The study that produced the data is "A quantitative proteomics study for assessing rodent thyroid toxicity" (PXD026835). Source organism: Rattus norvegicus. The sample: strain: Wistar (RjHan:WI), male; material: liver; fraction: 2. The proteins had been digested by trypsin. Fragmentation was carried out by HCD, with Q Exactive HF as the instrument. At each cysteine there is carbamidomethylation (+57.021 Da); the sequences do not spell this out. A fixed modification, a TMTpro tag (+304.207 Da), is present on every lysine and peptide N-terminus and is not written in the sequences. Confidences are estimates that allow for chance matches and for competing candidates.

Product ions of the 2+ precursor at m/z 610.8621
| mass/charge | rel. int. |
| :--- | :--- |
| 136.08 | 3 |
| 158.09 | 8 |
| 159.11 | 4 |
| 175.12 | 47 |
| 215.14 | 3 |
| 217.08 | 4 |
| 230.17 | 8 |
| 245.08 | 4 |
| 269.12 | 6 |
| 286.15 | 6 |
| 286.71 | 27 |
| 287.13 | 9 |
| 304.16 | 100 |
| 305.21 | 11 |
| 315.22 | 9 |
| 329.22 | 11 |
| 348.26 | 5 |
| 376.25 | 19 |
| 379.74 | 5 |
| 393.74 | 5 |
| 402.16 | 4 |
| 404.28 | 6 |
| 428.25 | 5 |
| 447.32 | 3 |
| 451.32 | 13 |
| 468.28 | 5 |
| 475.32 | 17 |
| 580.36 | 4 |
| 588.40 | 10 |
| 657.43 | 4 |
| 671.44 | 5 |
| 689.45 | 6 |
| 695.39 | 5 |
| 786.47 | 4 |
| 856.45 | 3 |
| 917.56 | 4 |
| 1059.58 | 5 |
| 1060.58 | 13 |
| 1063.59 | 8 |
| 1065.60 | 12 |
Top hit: AVLTLDER
Match probability: 99%
Other candidates: nothing close
Chemical formula: C47[13C]7H94N12[15N]2O17
Calculated monoisotopic mass: 1219.7097 Da
Error: -0.0 ppm
Explained intensity: 62%
Species: Rattus norvegicus
Observed mass: 1219.710 Da
Assignments: {"158.09": "y1-NH3", "175.12": "y1", "215.14": "internal LT", "217.08": "internal DE-CO", "245.08": "internal DE", "286.15": "y2-H2O", "287.13": "y2-NH3", "304.16": "y2", "305.21": "cleaved tag", "348.26": "a1", "376.25": "b1", "402.16": "y3-NH3", "447.32": "a2", "475.32": "b2", "588.40": "b3", "671.44": "b4-H2O", "689.45": "b4", "917.56": "b6"}